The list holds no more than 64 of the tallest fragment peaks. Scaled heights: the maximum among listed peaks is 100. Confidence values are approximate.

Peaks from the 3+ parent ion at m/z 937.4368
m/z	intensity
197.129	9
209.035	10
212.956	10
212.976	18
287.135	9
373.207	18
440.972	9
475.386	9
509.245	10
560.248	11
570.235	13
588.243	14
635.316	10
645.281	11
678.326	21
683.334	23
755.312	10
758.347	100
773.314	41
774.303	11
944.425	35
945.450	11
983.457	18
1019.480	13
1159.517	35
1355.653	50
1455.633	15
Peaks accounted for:
  197.129 PV internal
  287.135 TGQ internal
  373.207 y3
  560.248 a5
  570.235 b5-H2O
  588.243 b5
  678.326 y11++
  755.312 b7-H2O
  758.347 y6
  773.314 b7
  944.425 y7
  983.457 b9
  1019.480 y18++
  1159.517 y9
  1455.633 b14
Peptide call: C(triox)LHSVGQPLTGQGEPVSQWPC(pam)NPEK, outside chance

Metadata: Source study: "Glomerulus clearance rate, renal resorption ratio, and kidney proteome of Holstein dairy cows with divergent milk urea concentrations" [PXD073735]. Species sampled: Bos taurus. Sample conditions: strain: German Holstein; material: kidney cortex and medulla; medium: total mixed ration, 15% crude protein. Peptides were produced with trypsin as the protease. The instrument used was Q Exactive HF.